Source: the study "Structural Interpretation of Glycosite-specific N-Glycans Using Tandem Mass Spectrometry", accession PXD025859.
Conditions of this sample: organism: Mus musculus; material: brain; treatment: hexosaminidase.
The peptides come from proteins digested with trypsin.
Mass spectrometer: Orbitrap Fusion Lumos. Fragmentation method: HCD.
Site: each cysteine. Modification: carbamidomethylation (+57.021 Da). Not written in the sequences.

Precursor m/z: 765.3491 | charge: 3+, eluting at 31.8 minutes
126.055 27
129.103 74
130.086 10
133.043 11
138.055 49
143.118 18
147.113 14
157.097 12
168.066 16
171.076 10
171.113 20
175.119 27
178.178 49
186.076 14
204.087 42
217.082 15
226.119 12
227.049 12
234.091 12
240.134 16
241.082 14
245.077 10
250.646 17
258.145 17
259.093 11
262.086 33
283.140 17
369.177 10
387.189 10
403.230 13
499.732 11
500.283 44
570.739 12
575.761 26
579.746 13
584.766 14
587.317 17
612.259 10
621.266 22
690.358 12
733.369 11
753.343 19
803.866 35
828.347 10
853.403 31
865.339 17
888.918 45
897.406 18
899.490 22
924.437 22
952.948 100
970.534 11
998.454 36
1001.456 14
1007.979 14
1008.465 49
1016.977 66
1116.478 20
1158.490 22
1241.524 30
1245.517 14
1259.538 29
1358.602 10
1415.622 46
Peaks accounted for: y1 +R 175.119, y13++ 753.343, y14++ +T 803.866, y15++ +V 853.403, y16++ +A 888.918, y17++ +A 924.437, y18++ +G 952.948, y19++ +Q 1016.977, b2 +TC 262.086, y19-H2O++ 1007.979, y19-NH3++ 1008.465, a2 234.091, internal-VTG-H2O 240.134, internal-VTG 258.145, C(cam) immonium 133.043
Likeliest peptide: TCQGAAVTGQQCEGTGEEVRR (prob. 90%)
Calculated monoisotopic mass: 2293.0175 Da
Intensity explained: 33%
Bonds covered: 8 of 20
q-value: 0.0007
Order not fixed by the main ion series: T1-C2, G9-R20